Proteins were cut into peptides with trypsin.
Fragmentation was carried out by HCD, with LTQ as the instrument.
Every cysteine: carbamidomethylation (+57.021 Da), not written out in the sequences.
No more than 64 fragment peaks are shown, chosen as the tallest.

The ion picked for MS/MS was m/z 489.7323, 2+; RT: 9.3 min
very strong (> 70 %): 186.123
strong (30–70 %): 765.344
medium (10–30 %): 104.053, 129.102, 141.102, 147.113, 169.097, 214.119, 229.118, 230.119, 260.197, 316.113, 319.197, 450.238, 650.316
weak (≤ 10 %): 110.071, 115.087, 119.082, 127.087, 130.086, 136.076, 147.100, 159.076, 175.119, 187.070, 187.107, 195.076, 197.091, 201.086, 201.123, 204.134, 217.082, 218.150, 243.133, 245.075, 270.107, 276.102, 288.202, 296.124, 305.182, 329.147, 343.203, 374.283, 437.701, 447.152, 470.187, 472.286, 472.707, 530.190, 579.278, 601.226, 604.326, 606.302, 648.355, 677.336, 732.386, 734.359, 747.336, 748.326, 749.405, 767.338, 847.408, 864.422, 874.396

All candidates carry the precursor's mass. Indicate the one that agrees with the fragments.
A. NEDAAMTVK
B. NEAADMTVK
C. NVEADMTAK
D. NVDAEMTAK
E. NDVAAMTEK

Option D, NVDAEMTAK. Tally of matched b and y ions: 2 for A, 2 for B, 7 for C, 9 for D and 5 for E.

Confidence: 99%
Fragment annotation: 147.113 -> y1, 218.150 -> y2, 319.197 -> y3, 450.238 -> y4, 579.278 -> y5, 650.316 -> y6, 765.344 -> y7, 214.119 -> b2, 329.147 -> b3, 129.102 -> y1-18, 130.086 -> y1-17, 201.123 -> y2-17, 747.336 -> y7-18, 197.091 -> b2-17, 186.123 -> a2, 159.076 -> internal-DA-28, 187.070 -> internal-DA, 201.086 -> internal-AE, 316.113 -> internal-DAE, 447.152 -> internal-DAEM, 104.053 -> imm M